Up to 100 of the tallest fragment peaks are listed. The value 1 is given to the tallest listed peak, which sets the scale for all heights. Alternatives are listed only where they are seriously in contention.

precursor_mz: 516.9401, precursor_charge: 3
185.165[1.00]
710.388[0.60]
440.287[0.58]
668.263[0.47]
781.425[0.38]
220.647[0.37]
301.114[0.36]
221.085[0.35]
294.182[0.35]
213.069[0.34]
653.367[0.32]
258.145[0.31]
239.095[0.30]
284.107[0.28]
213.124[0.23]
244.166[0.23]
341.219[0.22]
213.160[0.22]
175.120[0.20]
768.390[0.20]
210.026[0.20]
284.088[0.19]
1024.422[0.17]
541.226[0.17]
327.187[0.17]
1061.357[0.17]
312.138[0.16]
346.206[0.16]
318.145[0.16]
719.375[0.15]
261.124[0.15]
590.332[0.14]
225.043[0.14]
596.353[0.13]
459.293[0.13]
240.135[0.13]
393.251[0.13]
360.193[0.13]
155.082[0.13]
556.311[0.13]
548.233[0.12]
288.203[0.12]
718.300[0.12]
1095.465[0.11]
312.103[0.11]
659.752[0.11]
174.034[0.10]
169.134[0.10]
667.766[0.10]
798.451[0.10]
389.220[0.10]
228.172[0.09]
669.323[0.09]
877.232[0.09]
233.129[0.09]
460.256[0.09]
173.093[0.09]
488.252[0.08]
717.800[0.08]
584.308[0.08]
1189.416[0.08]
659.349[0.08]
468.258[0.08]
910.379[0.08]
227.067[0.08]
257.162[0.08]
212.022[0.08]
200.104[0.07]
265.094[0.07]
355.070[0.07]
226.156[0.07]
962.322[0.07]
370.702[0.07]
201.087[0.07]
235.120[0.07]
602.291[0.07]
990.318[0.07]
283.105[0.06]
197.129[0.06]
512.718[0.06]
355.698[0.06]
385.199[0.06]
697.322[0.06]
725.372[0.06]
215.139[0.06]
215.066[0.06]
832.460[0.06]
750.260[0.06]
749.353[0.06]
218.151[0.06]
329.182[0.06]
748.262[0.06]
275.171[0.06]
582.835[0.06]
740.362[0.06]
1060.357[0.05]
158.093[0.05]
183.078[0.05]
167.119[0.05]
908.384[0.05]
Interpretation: VKKEN(-17.03)GEAGPYVFK (fair)
Identified fragments:
- y2+, 294.182
- y3+, 393.251
- y3++, 197.129
- y4+, 556.311
- y5+, 653.367
- y5++, 327.187
- y6+, 710.388
- y6++, 355.698
- y7+, 781.425
- y13++, 725.372
- b2+, 228.172
- b7+, 768.390
- b10-H2O++, 488.252

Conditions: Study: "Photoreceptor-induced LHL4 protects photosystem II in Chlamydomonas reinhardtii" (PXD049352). Sample: Chlamydomonas reinhardtii. Enzyme: trypsin. The spectra were recorded on Orbitrap Exploris 480.